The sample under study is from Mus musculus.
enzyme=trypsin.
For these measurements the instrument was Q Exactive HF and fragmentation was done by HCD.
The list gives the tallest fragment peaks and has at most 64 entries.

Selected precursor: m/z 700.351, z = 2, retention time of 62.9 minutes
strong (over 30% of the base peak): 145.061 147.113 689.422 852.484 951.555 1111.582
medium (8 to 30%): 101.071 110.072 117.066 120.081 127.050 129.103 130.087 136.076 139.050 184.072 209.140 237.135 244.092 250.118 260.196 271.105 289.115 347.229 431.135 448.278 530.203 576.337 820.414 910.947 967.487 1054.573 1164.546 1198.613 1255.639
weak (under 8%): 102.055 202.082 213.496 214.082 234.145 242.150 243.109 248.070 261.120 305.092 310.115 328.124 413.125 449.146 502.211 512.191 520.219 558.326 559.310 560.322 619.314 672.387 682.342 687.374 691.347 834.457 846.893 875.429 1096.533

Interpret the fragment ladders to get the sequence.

Neutral precursor mass: 1398.687 Da, from m/z 700.351 at charge 2+.

y ladder from the C-terminus, baseline water + proton = 19.018:
y1 147.113: +128.095 = K
y2 260.196: +113.083 = L/I
y3 347.229: +87.033 = S
y4 448.278: +101.049 = T
y5 576.337: +128.059 = Q
y6 689.422: +113.085 = L/I
y7 852.484: +163.062 = Y
y8 951.555: +99.071 = V
y10 1111.582: +160.027 = maybe C + G; order not shown
y11 1198.613: +87.031 = S
y12 1255.639: +57.026 = G
Going from the last y ion to the whole peptide (MH+): 144.06 = maybe G + S; order not shown

Series: b; read from: N-terminus; start: a proton (1.007):
b2 145.061: +144.054 = maybe G + S; order not shown
b3 202.082: +57.021 = G
b4 289.115: +87.033 = S
b6 449.146: +160.031 = maybe C + G; order not shown

That gives [144.054 Da]GS[160.031 Da]VYLQTSLK; these steps do not settle the rest. L is written for L/I.

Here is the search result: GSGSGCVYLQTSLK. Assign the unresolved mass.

144.054: GS, 144.053 by calculation
160.031: GC, 160.031 by calculation
Peptide mass: 1398.681 Da (calculated).

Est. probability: 0.99
What each peak is:
147.11	y1 +K
260.20	y2 +L
347.23	y3 +S
448.28	y4 +T
576.34	y5 +Q
689.42	y6 +L
852.48	y7 +Y
951.56	y8 +V
1111.58	y10 +GC
1198.61	y11 +S
1255.64	y12 +G
145.06	b2 +GS
202.08	b3 +G
289.12	b4 +S
449.15	b6 +GC
129.10	y1-H2O
130.09	y1-NH3
558.33	y5-H2O
559.31	y5-NH3
672.39	y6-NH3
619.31	y12-H2O²⁺
127.05	b2-H2O
184.07	b3-H2O
271.11	b4-H2O
328.12	b5-H2O
431.14	b6-H2O
530.20	b7-H2O
117.07	a2
261.12	a4
691.35	precursor-H2O²⁺
242.15	internal LQ
248.07	internal SGC
305.09	internal GSGC
101.07	imm Q
136.08	imm Y